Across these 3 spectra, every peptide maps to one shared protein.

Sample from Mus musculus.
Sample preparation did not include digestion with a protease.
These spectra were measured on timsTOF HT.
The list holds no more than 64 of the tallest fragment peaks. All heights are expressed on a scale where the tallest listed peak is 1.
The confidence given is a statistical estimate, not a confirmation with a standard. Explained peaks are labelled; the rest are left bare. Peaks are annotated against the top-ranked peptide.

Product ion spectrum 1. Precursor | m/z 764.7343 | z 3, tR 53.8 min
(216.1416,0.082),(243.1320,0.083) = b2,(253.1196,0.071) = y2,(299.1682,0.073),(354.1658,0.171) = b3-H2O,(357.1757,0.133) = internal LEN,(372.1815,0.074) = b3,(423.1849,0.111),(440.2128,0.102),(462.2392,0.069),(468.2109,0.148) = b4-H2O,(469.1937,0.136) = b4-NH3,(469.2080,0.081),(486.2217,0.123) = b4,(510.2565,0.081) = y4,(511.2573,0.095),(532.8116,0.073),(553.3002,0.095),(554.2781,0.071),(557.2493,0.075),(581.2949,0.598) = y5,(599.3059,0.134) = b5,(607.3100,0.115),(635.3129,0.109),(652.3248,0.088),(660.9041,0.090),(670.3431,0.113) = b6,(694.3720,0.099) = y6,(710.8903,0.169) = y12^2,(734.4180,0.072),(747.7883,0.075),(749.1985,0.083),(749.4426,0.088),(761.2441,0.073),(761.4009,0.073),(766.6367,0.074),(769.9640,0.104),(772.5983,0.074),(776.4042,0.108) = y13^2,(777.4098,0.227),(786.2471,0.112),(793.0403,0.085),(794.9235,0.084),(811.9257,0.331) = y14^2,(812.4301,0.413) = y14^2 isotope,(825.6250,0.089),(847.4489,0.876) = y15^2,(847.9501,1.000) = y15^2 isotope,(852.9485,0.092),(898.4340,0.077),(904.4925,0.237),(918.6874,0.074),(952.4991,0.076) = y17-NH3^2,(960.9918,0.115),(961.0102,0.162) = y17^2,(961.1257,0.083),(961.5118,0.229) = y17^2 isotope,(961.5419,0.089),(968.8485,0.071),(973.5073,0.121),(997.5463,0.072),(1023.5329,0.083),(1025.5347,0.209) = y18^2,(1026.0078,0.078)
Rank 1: ELENLAAMDLELQKIAEKFS
Certainty: near certain
Also possible: none found

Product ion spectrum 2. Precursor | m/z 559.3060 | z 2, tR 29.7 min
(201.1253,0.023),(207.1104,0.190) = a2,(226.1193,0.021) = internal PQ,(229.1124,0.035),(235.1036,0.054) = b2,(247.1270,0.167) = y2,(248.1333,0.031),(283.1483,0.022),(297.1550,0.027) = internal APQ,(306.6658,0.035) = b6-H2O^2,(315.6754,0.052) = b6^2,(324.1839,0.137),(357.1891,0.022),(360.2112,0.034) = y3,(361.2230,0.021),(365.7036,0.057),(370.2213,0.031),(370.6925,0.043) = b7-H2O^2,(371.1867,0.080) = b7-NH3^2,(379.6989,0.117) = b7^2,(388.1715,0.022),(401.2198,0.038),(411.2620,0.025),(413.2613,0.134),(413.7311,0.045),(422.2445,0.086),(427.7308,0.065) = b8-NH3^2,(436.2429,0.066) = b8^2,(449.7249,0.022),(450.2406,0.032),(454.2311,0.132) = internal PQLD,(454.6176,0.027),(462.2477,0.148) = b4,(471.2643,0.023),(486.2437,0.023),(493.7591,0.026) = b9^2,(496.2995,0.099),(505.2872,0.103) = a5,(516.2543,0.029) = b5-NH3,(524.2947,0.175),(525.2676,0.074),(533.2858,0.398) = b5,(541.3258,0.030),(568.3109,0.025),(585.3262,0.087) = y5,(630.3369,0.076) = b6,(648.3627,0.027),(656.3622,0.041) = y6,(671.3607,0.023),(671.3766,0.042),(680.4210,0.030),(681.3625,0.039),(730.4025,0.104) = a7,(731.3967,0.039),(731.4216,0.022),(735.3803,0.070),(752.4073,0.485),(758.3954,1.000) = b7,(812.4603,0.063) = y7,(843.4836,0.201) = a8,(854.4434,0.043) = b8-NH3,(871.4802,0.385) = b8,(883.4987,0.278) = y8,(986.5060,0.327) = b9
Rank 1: SFARAPQLDL
Certainty: near certain
Also possible: none found

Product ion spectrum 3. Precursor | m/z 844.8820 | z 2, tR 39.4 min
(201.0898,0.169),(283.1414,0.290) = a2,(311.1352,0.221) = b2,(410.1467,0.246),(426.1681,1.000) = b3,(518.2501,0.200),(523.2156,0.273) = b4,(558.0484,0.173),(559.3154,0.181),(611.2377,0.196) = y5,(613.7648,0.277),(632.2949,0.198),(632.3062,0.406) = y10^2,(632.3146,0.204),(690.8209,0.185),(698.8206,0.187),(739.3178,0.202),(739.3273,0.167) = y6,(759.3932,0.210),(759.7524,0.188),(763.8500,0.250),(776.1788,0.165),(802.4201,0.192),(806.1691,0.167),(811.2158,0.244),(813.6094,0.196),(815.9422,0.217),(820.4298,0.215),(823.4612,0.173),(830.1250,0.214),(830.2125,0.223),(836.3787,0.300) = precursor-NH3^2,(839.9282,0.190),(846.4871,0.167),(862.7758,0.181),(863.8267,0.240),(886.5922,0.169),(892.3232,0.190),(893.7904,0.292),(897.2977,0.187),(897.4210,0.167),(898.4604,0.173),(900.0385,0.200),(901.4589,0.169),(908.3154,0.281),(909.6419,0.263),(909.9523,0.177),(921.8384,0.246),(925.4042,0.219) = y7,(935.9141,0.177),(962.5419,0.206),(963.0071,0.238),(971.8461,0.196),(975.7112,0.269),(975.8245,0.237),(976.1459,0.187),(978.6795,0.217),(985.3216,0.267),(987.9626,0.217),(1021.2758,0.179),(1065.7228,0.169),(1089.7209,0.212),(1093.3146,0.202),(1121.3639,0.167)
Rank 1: YFDPLQWKNSDFE
Certainty: near certain
Also possible: none found

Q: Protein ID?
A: Secretogranin-1 (Chgb, P16014).

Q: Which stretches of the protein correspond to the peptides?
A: YFDPLQWKNSDFE (523-535), SFARAPQLDL (588-597), ELENLAAMDLELQKIAEKFS (655-674).

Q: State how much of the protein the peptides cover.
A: 43 of 677 residues covered (6%).